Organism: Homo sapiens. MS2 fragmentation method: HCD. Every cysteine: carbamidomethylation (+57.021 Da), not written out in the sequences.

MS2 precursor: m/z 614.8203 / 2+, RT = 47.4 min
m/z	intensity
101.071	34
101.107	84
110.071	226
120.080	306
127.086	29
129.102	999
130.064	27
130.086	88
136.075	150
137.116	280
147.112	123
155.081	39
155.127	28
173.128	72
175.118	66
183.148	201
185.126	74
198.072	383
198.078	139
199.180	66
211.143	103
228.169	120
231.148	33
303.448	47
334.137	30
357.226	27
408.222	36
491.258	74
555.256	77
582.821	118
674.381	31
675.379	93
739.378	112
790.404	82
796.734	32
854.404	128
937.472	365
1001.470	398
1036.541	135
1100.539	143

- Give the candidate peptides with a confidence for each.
  KVFDAIM(ox)NFK
Posterior probability: 0.99
Other possibilities: none in contention

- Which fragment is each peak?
  a1	101.11
Imm-F	120.08
y1-H2O	129.10
y1-NH3	130.09
y1	147.11
b2-NH3	211.14
b2	228.17
internal-FDA	334.14
b3-H2O	357.23
y3	408.22
y4-CH4SO	491.26
y4	555.26
parent-CH4SO^2	582.82
b6	674.38
y6-CH4SO	675.38
y6	739.38
y7-CH4SO	790.40
y7	854.40
y8-CH4SO	937.47
y8	1001.47
y9-CH4SO	1036.54
y9	1100.54

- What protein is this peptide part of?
  Elongation factor 2 (EEF2, P13639), residues 299 to 308.

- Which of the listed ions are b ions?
  b2 and b6.

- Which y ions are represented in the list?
  y1, y3, y4, y6, y7, y8 and y9.

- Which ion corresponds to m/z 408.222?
  mz=408.222; ion=y3; description=the last 3 residues (NFK), charge 1+